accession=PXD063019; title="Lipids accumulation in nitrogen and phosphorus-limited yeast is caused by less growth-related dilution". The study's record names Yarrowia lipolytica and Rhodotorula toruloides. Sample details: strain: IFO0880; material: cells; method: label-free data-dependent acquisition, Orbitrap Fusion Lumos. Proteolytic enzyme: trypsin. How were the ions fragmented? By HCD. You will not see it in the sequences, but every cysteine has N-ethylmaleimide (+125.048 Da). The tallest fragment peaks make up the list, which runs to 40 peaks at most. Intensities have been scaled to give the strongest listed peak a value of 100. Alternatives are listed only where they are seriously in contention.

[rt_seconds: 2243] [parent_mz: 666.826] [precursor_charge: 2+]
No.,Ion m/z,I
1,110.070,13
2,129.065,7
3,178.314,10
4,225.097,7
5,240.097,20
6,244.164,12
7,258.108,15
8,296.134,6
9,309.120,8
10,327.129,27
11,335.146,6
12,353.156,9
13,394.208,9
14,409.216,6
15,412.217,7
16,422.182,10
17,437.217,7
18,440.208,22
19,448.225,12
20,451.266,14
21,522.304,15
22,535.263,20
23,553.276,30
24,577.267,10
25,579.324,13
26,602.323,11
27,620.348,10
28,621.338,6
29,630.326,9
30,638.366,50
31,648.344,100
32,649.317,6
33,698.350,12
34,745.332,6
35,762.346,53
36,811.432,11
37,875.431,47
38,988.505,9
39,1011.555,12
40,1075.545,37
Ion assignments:
mz,ion
244.164,y2 +PK
448.225,y4 +GM(+15.99)
577.267,y5 +E
762.346,y7 +NA
875.431,y8 +L
988.505,y9 +L
1075.545,y10 +S
258.108,b2 +EQ
698.350,y7-CH4SO
745.332,y7-NH3
811.432,y8-CH4SO
1011.555,y10-CH4SO
240.097,b2-H2O
327.129,b3-H2O
440.208,b4-H2O
Best hit: EQSLLNAEGM(+15.99)PK - confident
Modified residues: oxidation on M10; Intensity explained: 44%; Bond coverage: 7 of 11; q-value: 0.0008; Source protein: Diphosphomevalonate decarboxylase (FGENESH: predicted gene_2.5, A0A0K3C915); Protein's organism: Rhodotorula toruloides; Observed mass: 1331.637 Da